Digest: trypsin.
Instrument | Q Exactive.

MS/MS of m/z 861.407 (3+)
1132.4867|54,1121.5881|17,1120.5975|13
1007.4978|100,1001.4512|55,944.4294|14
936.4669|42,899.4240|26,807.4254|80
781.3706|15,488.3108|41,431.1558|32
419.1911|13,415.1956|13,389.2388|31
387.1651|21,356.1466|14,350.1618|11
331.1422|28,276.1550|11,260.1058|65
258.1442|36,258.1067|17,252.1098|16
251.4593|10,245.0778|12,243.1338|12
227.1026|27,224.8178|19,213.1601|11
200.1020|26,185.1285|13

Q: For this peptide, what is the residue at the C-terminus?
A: K = lysine.

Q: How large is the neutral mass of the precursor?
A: Neutral mass = 3 × (m/z − 1.00728) = 2581.199 Da.

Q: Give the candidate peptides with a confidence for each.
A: MVHNGIEYGMMQAIAEGFDVLEK, very high, 99%

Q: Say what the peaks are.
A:
y9+	1007.4978
y7+	807.4254
int(MQ)	260.1058
b9+	1001.4512
b10+	1132.4867
y8+	936.4669
y4+	488.3108
y2-H2O+	258.1442
y3+	389.2388
int(MQA)	331.1422
int(QA)	200.1020
int(AEG)	258.1067
int(HN)	252.1098
b7+	781.3706
b8+	944.4294
y10+	1120.5975
int(AI)	185.1285
int(GFDV)	419.1911
int(IE)	243.1338
y2+	276.1550
int(VL)	213.1601
b3-H2O+	350.1618